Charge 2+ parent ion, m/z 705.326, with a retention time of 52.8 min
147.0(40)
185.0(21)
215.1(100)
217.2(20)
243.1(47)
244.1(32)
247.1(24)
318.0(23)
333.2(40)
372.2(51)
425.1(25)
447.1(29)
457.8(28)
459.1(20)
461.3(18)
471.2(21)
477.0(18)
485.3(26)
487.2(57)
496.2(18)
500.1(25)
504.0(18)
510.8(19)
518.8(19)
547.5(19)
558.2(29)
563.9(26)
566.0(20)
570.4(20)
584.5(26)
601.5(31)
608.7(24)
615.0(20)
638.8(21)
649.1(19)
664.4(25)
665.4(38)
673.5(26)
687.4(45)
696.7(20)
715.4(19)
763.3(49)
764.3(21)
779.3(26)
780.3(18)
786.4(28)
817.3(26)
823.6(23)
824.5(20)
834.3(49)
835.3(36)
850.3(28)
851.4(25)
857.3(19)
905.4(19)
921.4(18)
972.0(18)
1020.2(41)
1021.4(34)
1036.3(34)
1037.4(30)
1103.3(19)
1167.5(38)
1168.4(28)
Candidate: EIM(+15.99)DAANGMGASVK
Certainty: 0.98
Elemental formula: C56H96N16O22S2
Bonds covered: 8 of 13
Protein: Small ribosomal subunit protein uS7 (rpsG, D6GR11)
Protein's organism: Filifactor alocis
Precursor neutral mass: 1408.637 Da
Residues the ladder does not order: E1-I2, N7-M9, G10-A11, S12-V13
Peak labels: [(147.0, "y_1"), (215.1, "a_2"), (243.1, "b_2"), (333.2, "y_3"), (372.2, "b_3-H2O"), (461.3, "y_5"), (487.2, "b_4-H2O"), (510.8, "y_11(2+)"), (558.2, "b_5-H2O"), (584.5, "y_12(2+)"), (763.3, "y_8"), (764.3, "y_8 isotope"), (817.3, "y_9-NH3"), (834.3, "y_9"), (905.4, "y_10"), (921.4, "a_9"), (1167.5, "y_12"), (1168.4, "y_12 isotope")]

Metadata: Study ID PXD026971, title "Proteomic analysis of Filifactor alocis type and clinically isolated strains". The sample was prepared from Filifactor alocis. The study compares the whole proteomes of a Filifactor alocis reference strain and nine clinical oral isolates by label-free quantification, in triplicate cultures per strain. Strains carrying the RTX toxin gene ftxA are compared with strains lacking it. The sample: material: cells; medium: fastidious anaerobe agar; time: 3 days; extract: tryptic digest (PreOmics iST). Proteins were digested with trypsin. Data were collected with HCD fragmentation on Orbitrap Fusion. Fragment masses are of low resolution, good to about 0.5 m/z.